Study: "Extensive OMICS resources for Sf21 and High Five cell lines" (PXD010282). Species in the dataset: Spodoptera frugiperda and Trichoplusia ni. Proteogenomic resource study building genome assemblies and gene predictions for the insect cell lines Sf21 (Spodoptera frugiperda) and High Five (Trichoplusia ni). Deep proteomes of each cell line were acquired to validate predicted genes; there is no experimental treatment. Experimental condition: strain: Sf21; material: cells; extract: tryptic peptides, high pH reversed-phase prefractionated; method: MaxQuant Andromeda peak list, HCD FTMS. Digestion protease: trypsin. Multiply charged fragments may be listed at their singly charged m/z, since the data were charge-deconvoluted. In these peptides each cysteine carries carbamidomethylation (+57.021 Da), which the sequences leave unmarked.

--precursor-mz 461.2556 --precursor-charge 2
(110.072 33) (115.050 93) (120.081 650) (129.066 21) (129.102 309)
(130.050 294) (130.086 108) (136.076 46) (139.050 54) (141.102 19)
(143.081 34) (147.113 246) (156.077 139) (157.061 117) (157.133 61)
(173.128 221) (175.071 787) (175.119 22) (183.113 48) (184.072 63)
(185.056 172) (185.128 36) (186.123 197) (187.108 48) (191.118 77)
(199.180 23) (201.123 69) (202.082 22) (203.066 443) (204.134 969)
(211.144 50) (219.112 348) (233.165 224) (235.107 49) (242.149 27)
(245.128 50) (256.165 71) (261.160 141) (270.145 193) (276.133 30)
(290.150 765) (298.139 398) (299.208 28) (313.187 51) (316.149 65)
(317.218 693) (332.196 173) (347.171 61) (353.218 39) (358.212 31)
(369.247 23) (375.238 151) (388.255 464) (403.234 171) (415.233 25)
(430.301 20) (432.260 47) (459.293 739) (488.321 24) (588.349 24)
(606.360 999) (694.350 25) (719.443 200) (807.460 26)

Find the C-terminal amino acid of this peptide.
K, lysine.

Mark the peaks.
- y(1) +K, 147.113
- y(2) +G, 204.134
- y(3) +L, 317.218
- y(4) +A, 388.255
- y(5) +A, 459.293
- y(6) +F, 606.360
- y(7) +L, 719.443
- b(2) +DS, 203.066
- b(3) +L, 316.149
- y(1)-H2O, 129.102
- y(1)-NH3, 130.086
- y(2)-H2O, 186.123
- y(2)-NH3, 187.108
- y(3)-H2O, 299.208
- b(2)-H2O, 185.056
- b(3)-H2O, 298.139
- a(2), 175.071
- internal AA, 143.081
- internal AL-CO, 157.133
- internal SL-CO, 173.128
- internal SL-H2O, 183.113
- internal AL, 185.128
- internal FA-CO, 191.118
- internal SL, 201.123
- internal FA, 219.112
- internal LF-CO, 233.165
- internal ALG, 242.149
- internal AAL, 256.165
- internal LF, 261.160
- internal FAA, 290.150
- internal AALG, 313.187
- internal LFA, 332.196
- internal LFAA, 403.234
- Imm-F, 120.081

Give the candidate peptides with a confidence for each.
1. DSLFAALGK: 0.99

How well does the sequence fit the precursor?
We calculate m/z 461.2556, so the error is -0.1 ppm.

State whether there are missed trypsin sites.
Count: 0.

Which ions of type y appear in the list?
y1, y2, y3, y4, y5, y6 and y7.

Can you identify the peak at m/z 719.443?
The ion y(7) accounts for m/z 719.443: the last 7 residues (LFAALGK), charge 1+.